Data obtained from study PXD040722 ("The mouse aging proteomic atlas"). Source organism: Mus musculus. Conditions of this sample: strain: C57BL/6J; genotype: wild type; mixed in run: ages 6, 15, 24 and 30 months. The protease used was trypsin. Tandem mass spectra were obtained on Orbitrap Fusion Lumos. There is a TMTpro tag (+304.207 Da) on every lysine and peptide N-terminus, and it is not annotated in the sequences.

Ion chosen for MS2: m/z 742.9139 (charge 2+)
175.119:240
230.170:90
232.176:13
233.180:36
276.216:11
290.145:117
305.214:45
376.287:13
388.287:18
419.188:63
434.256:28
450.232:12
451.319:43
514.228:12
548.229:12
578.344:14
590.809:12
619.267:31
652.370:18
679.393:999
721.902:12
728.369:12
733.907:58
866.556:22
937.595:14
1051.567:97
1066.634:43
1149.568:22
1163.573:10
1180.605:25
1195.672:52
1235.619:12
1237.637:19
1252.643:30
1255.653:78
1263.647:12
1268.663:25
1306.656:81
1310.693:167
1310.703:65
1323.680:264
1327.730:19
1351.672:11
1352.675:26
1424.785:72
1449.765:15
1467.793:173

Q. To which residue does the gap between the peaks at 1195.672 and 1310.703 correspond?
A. The peaks are 115.031 apart, matching aspartate (D) with residue mass 115.027.

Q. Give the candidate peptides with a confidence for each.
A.
1) EKAEEDR (very high)

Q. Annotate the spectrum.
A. 175.119 y1, 290.145 y2, 305.214 cleaved tag, 419.188 y3, 434.256 b1, 548.229 y4, 619.267 y5, 733.907 precursor-H2O 2+, 866.556 b2, 937.595 b3, 1051.567 y6, 1066.634 b4, 1195.672 b5, 1310.703 b6

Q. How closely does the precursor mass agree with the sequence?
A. The calculated m/z equals 742.9137; accordingly, the error equals +0.3 ppm.

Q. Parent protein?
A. ATPase inhibitor, mitochondrial (Atp5if1, O35143), residues 51 to 57.